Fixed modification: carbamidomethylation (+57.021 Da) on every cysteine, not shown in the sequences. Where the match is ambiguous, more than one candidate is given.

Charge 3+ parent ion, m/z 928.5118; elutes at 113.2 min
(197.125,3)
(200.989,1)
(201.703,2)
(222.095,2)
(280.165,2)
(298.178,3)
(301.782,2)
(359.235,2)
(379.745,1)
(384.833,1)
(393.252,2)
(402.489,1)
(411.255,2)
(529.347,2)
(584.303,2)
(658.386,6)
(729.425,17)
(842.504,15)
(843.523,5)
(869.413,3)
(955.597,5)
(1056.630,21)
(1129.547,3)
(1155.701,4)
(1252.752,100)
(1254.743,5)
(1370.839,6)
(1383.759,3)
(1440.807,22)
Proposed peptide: GTGKWTAVNALDLGM(+15.99)PVTLIAEAVLAR
Chance of being right: 90%
Lower-ranked matches: nothing close
Elemental formula: C124H207N33O37S; Backbone bonds with an ion: 9 of 26; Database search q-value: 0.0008; Taxon: Sordaria macrospora; Observed mass: 2782.514 Da
Ions assigned:
ion	m/z
y12	1252.752
y10	1056.630
y7	729.425
y8	842.504
y6	658.386
y9	955.597
y11	1155.701
y5	529.347
y3	359.235
internal-PVTL	411.255

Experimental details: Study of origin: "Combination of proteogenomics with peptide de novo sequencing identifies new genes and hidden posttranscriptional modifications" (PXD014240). Species sampled: Sordaria macrospora. Conditions of this sample: strain: R19027 (wild type); genotype: wild type; genome: PRJNA391581; material: mycelium; time: 7 days; medium: BMM liquid medium; method: trypsin digestion, pH 8. The peptides come from proteins digested with trypsin.